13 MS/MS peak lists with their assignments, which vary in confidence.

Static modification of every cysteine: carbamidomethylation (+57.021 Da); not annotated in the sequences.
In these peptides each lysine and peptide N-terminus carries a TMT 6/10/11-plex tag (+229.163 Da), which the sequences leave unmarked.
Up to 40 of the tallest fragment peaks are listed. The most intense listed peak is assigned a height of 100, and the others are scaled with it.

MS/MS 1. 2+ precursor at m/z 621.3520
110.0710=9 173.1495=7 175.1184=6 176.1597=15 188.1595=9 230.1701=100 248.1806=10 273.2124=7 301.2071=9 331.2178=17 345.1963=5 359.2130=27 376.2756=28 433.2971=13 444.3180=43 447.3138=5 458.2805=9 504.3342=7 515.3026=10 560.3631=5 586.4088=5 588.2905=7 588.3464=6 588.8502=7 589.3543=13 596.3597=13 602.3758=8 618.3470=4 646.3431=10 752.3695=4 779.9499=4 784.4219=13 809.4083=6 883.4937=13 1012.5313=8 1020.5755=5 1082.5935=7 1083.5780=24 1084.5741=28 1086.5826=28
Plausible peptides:
1. EVGMYGK 99%
Chemical formula: C50[13C]8H94N10[15N]2O15S
Monoisotopic mass: 1240.6891 Da
Precursor error: +0.2 ppm
Explained intensity: 48%
Stretches of unproven order: none
Interpreted peaks: intact tag (230.1701); y1+ (376.2756); b1+ (359.2130); a1+ (331.2178); y3+ (596.3597); y2+ (433.2971); y5+ (784.4219); y6+ (883.4937); b3+ (515.3026); b4+ (646.3431); b2+ (458.2805); b5+ (809.4083); a4+ (618.3470)

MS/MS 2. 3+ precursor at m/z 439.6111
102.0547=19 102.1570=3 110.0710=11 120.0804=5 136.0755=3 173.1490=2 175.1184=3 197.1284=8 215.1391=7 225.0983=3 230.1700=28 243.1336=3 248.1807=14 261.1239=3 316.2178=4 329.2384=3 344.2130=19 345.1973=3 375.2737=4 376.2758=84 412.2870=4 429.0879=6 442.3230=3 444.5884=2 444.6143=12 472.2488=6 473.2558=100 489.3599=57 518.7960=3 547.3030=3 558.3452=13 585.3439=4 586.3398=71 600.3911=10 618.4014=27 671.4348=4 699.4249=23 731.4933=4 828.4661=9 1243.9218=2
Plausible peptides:
1. NELLEIK 50%
2. NEILELK 50%
The sequence fits with Ile and with Leu.
Interpreted peaks (top candidate): b2+ (473.2558); y1+ (376.2758); b3+ (586.3398); y2+ (489.3599); intact tag (230.1700); y3+ (618.4014); b4+ (699.4249); b1+ (344.2130); E immonium (102.0547); a3+ (558.3452); y3-H2O+ (600.3911); b5+ (828.4661); internal-EL-CO (215.1391); y4+ (731.4933); a1+ (316.2178); internal-EL (243.1336)

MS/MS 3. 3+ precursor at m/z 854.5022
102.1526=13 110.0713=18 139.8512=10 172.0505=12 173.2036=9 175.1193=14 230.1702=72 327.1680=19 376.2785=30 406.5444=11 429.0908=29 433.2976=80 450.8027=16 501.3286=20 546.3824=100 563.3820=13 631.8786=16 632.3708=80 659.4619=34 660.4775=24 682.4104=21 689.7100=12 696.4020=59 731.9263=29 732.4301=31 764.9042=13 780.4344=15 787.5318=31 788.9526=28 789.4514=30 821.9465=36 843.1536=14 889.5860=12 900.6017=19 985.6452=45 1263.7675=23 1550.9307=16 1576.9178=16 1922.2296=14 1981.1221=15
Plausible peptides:
1. KEALTFDQANPTQILGK 99%
Chemical formula: C107[13C]12H196N25[15N]3O33
Monoisotopic mass: 2560.4833 Da
Precursor error: +0.6 ppm
Explained intensity: 69%
Stretches of unproven order: K1-L4, F6-D7, P11-T12
Interpreted peaks: y3+ (546.3824); b7++ (632.3708); y2+ (433.2976); intact tag (230.1702); b8++ (696.4020); y7+ (985.6452); y4+ (659.4619); y5+ (787.5318); b9++ isotope (732.4301); y1+ (376.2785); b10++ isotope (789.4514); b9++ (731.9263); b10++ (788.9526); b7+ (1263.7675); b5++ (501.3286); b4+ (900.6017); internal-PTQ (327.1680); b4++ (450.8027); b10-NH3++ (780.4344)

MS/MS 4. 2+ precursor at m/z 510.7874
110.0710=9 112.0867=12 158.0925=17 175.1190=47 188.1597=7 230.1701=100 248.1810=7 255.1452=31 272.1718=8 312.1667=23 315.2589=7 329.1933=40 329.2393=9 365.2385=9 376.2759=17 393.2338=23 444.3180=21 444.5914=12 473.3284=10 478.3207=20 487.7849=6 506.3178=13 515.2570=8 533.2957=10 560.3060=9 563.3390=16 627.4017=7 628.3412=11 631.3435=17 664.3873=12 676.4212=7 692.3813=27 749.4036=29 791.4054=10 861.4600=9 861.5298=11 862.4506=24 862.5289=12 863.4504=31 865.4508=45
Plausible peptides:
1. YLGEGPR 99%
Chemical formula: C43[13C]4H74N11[15N]O13
Monoisotopic mass: 1019.5603 Da
Precursor error: -0.0 ppm
Explained intensity: 60%
Stretches of unproven order: none
Interpreted peaks: intact tag (230.1701); y1+ (175.1190); y3+ (329.1933); y2-NH3+ (255.1452); b5+ (749.4036); b4+ (692.3813); b1+ (393.2338); y3-NH3+ (312.1667); a2+ (478.3207); y1-NH3+ (158.0925); b3+ (563.3390); b2+ (506.3178); a4+ (664.3873); R-NH3 immonium (112.0867); y6+ (628.3412); a1+ (365.2385); y5+ (515.2570); y2+ (272.1718)

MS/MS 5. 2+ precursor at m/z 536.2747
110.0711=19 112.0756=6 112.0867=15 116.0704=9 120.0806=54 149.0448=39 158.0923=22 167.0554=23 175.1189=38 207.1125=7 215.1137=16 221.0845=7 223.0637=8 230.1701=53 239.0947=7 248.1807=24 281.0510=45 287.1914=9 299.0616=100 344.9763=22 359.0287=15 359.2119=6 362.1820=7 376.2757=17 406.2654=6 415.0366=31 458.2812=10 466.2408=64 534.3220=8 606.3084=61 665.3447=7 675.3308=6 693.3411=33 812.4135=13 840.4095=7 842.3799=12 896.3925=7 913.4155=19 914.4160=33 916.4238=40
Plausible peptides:
1. GFGDSFGR 99%
Chemical formula: C45[13C]4H71N12[15N]O14
Monoisotopic mass: 1070.5348 Da
Precursor error: +0.0 ppm
Explained intensity: 45%
Stretches of unproven order: F2-D4
Interpreted peaks: y4+ (466.2408); b4+ (606.3084); F immonium (120.0806); intact tag (230.1701); y1+ (175.1189); b5+ (693.3411); y1-NH3+ (158.0923); y2-NH3+ (215.1137); R-NH3 immonium (112.0867); a6+ (812.4135); b1+ (287.1914); b6+ (840.4095); a5+ (665.3447); y3-NH3+ (362.1820); b5-H2O+ (675.3308); a2+ (406.2654)

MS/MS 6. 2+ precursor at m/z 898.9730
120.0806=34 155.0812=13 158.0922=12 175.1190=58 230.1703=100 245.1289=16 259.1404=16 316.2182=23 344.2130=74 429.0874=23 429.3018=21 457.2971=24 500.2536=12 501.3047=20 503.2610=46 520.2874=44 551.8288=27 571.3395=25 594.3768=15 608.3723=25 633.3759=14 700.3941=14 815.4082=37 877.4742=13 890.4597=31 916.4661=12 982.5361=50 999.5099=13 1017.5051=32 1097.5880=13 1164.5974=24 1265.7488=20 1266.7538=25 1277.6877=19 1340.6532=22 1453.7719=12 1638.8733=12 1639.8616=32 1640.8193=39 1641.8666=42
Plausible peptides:
1. NLNEDTTFLPFTR 99%
Chemical formula: C78[13C]4H126N19[15N]O25
Monoisotopic mass: 1795.9308 Da
Precursor error: +0.4 ppm
Explained intensity: 63%
Stretches of unproven order: E4-D5, P10-T12
Interpreted peaks: intact tag (230.1703); b1+ (344.2130); y1+ (175.1190); y8+ (982.5361); y4-NH3+ (503.2610); y4+ (520.2874); b5+ (815.4082); F immonium (120.0806); b7+ (1017.5051); precursor-NH3++ (890.4597); b3+ (571.3395); b2+ (457.2971); a1+ (316.2182); y11+ (1340.6532); a2+ (429.3018); y2-NH3+ (259.1404); internal-PF (245.1289); y5+ (633.3759); b6+ (916.4661); y1-NH3+ (158.0922)

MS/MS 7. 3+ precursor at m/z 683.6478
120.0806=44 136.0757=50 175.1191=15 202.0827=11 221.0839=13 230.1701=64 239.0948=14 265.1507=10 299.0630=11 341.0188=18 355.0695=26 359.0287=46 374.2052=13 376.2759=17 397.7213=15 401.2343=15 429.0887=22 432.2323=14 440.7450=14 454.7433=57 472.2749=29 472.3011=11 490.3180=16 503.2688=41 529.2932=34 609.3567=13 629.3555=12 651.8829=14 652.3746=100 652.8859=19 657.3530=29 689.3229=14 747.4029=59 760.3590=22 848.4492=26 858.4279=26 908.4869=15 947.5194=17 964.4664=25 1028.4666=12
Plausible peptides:
1. GNAGQSNYGFANSTM[Oxidation]ER 90%
Chemical formula: C81[13C]4H130N25[15N]O31S
Monoisotopic mass: 2047.9221 Da
Precursor error: -0.2 ppm
Explained intensity: 35%
Stretches of unproven order: G1-N2, S6-N7, Y8-E16
Interpreted peaks: intact tag (230.1701); Y immonium (136.0757); F immonium (120.0806); b4+ (529.2932); b5+ (657.3530); b3+ (472.2749); b7+ (858.4279); y7-CH4SO+ (760.3590); y1+ (175.1191); b2+ (401.2343); y6-CH4SO+ (689.3229); a5+ (629.3555)

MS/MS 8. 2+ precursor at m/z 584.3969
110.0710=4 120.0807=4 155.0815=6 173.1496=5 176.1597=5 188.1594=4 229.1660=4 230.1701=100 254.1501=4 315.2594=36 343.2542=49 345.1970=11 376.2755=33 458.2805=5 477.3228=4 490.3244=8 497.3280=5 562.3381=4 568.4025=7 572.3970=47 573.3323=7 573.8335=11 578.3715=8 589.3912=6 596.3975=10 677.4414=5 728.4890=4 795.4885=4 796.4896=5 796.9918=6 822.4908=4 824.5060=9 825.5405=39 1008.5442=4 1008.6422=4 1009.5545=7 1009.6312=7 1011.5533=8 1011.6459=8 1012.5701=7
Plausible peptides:
1. LPGVPVK 98%
Chemical formula: C50[13C]8H100N10[15N]2O12
Monoisotopic mass: 1166.7793 Da
Precursor error: -0.0 ppm
Explained intensity: 67%
Stretches of unproven order: P5-V6
Interpreted peaks: intact tag (230.1701); b1+ (343.2542); y3+ (572.3970); y6+ (825.5405); a1+ (315.2594); y1+ (376.2755); b4+ (596.3975); a4+ (568.4025); internal-PG (155.0815); b3+ (497.3280); internal-PGV (254.1501); y5+ (728.4890)

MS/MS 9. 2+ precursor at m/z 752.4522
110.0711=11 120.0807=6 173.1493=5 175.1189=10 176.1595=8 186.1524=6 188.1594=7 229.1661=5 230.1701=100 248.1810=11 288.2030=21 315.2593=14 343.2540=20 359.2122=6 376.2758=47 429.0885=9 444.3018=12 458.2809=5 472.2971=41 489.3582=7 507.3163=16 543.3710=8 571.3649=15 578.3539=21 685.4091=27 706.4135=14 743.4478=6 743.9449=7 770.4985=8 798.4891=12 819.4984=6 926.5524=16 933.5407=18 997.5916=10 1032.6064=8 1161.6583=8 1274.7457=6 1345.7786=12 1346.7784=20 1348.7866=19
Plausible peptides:
1. LEVNLQAMK 99%
Chemical formula: C61[13C]8H120N14[15N]2O18S
Monoisotopic mass: 1502.8896 Da
Precursor error: +0.1 ppm
Explained intensity: 71%
Stretches of unproven order: none
Interpreted peaks: intact tag (230.1701); y1+ (376.2758); b2+ (472.2971); b4+ (685.4091); y3+ (578.3539); b1+ (343.2540); y6+ (933.5407); y2+ (507.3163); b6+ (926.5524); b3+ (571.3649); a1+ (315.2593); y4+ (706.4135); a2+ (444.3018); b5+ (798.4891); b7+ (997.5916); y7+ (1032.6064); a3+ (543.3710); y8+ (1161.6583); a5+ (770.4985); precursor-NH3++ (743.9449); y5+ (819.4984); precursor-H2O++ (743.4478)

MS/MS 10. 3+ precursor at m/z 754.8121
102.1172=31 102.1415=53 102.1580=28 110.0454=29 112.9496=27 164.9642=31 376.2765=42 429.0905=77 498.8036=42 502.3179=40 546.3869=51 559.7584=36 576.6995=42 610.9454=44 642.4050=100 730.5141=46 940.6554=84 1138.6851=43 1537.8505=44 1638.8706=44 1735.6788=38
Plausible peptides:
1. ELGLPVGTAAIAPIIAAVK 90%
Chemical formula: C100[13C]8H186N22[15N]2O27
Monoisotopic mass: 2261.4128 Da
Precursor error: +0.7 ppm
Explained intensity: 38%
Stretches of unproven order: E1-L4, P5-A10, I11-A12, P13-I14, I15-A16, A17-V18
Interpreted peaks: b4+ (642.4050); y7+ (940.6554); y3+ (546.3869); y5+ (730.5141); b10+ (1138.6851); y1+ (376.2765)

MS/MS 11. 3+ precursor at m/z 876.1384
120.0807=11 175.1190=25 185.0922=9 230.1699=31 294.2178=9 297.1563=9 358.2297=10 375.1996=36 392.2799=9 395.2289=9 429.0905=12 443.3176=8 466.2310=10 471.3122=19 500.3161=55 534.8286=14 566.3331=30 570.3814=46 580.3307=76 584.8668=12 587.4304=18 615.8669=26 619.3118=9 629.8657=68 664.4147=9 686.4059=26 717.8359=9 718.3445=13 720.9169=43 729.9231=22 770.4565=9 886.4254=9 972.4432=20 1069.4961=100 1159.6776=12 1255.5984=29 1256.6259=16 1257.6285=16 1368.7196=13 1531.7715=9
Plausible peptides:
1. KPVTDCVISVPSFFTDAER 99%
Chemical formula: C112[13C]8H190N26[15N]2O35S
Monoisotopic mass: 2625.3878 Da
Precursor error: +2.1 ppm
Explained intensity: 65%
Stretches of unproven order: P2-V3, T4-D5, S12-D16, A17-E18
Interpreted peaks: y9+ (1069.4961); b6++ (580.3307); b7++ (629.8657); b5++ (500.3161); b9-H2O++ (720.9169); y3+ (375.1996); intact tag (230.1699); y11+ (1255.5984); b8++ (686.4059); y1+ (175.1190); b9++ (729.9231); y8+ (972.4432); b1+ (587.4304); F immonium (120.0807); b10-H2O++ (770.4565); b3++ (392.2799); internal-PS (185.0922); b1++ (294.2178)

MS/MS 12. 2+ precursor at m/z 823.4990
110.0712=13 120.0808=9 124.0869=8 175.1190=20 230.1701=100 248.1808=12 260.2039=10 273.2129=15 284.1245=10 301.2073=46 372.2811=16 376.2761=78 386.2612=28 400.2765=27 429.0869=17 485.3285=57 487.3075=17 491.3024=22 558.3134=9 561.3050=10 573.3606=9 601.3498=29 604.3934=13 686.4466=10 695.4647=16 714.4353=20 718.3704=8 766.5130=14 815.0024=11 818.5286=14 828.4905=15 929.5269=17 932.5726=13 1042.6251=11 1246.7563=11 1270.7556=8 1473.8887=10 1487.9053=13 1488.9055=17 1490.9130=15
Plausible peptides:
1. AVSNINTLLDK 99%
Chemical formula: C67[13C]8H130N16[15N]2O22
Monoisotopic mass: 1644.9816 Da
Precursor error: +1.1 ppm
Explained intensity: 58%
Stretches of unproven order: none
Interpreted peaks: intact tag (230.1701); y1+ (376.2761); b1+ (301.2073); b4+ (601.3498); b2+ (400.2765); y2+ (491.3024); b5+ (714.4353); b3+ (487.3075); b7+ (929.5269); a2+ (372.2811); a1+ (273.2129); b6+ (828.4905); y5+ (818.5286); y3+ (604.3934); y6+ (932.5726); b8+ (1042.6251); a4+ (573.3606)

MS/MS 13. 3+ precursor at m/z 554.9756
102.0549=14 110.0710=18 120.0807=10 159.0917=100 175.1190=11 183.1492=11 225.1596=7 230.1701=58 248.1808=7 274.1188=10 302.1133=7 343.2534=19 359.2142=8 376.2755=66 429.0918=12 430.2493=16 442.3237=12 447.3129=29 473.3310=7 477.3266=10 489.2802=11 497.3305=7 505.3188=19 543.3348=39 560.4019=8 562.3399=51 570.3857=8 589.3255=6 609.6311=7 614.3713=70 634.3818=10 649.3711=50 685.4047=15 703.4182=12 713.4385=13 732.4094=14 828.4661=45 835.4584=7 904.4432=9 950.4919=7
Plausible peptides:
1. EALAVDWSGEK 99%
Chemical formula: C69[13C]8H121N15[15N]2O23
Monoisotopic mass: 1661.9030 Da
Precursor error: +1.2 ppm
Explained intensity: 68%
Stretches of unproven order: none
Interpreted peaks: W immonium (159.0917); b4+ (614.3713); y1+ (376.2755); intact tag (230.1701); y3+ (562.3399); y4+ (649.3711); b6+ (828.4661); b3+ (543.3348); y2+ (505.3188); b2+ (430.2493); E immonium (102.0549); b5+ (713.4385); internal-WS (274.1188); b1+ (359.2142); y5+ (835.4584); internal-DW (302.1133)

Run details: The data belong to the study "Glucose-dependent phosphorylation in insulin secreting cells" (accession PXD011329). Species of origin: Rattus norvegicus. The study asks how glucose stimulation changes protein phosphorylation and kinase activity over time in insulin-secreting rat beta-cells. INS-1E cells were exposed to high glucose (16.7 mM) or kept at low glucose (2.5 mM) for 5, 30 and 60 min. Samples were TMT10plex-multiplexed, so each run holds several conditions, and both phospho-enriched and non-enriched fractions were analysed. The sample was digested using trypsin. Source instrument: LTQ Orbitrap Elite.